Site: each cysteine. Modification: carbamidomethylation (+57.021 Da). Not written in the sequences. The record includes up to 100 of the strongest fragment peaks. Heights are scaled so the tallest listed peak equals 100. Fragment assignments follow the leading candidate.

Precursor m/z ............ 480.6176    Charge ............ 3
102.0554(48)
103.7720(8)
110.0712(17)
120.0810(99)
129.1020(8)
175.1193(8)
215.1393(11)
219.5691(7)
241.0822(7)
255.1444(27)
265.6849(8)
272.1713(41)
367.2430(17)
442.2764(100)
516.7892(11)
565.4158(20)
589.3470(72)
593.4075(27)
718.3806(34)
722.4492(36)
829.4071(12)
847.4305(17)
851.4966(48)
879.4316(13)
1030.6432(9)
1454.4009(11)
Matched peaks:
mz,ion
175.1193,y1
272.1713,y2
442.2764,y4
589.3470,y5
718.3806,y6
847.4305,y7
367.2430,b3
593.4075,b5
722.4492,b6
851.4966,b7
255.1444,y2-NH3
829.4071,y7-H2O
565.4158,a5
102.0554,Imm-E
120.0810,Imm-F
Potential peptides: {"RPIIIEEFGLPR": "99%"}
Explained intensity: 85% | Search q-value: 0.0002 | Precursor neutral mass: 1438.831 Da | Stretches of unproven order: R1-I3, G9-L10

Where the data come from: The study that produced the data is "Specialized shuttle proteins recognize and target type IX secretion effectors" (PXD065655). Sample source (organism): Flavobacterium johnsoniae. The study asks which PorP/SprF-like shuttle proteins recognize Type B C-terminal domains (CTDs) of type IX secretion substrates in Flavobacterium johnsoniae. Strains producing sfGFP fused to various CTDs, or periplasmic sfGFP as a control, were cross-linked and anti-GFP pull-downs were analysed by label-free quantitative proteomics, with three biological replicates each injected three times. Sample details: strain: CJ1827 (streptomycin-resistant derivative of ATCC 17061); material: cell lysate; medium: Casitone Yeast Extract (CYE); extract: anti-GFP co-immunoprecipitation after DSSO cross-linking. The digestion used trypsin. Tandem mass spectra were obtained on Q Exactive Plus. Fragments with a clear isotope pattern were recalculated as singly charged ions.